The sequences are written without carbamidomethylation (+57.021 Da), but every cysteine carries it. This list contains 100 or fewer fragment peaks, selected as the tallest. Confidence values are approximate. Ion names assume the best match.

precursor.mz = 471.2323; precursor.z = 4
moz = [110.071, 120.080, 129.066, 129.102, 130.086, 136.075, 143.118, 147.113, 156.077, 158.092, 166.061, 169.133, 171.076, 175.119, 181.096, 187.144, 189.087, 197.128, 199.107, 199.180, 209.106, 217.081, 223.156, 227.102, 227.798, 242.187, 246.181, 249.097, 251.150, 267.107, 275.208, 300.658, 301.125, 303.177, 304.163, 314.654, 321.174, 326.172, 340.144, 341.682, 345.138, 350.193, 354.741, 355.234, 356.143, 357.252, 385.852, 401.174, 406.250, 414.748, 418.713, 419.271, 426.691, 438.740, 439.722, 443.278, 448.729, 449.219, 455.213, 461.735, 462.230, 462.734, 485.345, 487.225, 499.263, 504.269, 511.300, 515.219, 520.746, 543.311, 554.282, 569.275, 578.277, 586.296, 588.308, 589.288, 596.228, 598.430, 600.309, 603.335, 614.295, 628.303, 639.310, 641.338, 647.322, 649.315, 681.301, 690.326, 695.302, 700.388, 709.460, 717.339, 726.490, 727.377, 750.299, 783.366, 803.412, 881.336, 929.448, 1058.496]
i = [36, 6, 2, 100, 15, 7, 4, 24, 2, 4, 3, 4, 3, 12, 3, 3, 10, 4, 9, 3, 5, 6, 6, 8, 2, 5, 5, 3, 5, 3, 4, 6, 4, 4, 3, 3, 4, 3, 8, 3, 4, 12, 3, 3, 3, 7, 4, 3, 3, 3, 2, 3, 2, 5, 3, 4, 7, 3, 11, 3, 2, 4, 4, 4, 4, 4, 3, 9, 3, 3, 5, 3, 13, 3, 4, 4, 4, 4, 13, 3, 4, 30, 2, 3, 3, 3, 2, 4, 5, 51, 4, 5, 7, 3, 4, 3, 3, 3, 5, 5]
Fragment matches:
mz,ion
147.113,y1 +K
275.208,y2 +K
406.250,y3 +M
543.311,y4 +H
929.448,y7 +EQE
1058.496,y8 +E
578.277,y9²⁺ +P
385.852,y9³⁺
499.263,b4
628.303,b5 +E
314.654,b5²⁺
727.377,b6 +V
129.102,y1-H2O
130.086,y1-NH3
520.746,y8-H2O²⁺
569.275,y9-H2O²⁺
600.309,a5
326.172,EVP internal
356.143,PEE internal
455.213,EVPE internal
515.219,DRNE internal
110.071,imm H
Hits:
1. IDRNEVPEEQEHMKK, 99%
Mods: none
Elemental formula: C78H128N24O28S
Calculated monoisotopic mass: 1880.9051 Da
Precursor mass error: -2.6 ppm
Share of listed intensity explained: 44%
Bond coverage: 9 of 14
Measured neutral mass: 1880.900 Da
Stretches of unproven order: I1-N4, E9-E11

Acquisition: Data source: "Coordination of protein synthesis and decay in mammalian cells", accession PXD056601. The sample originates from Mus musculus. Protein digestion was performed with trypsin. Acquired on Orbitrap Exploris 480 with HCD.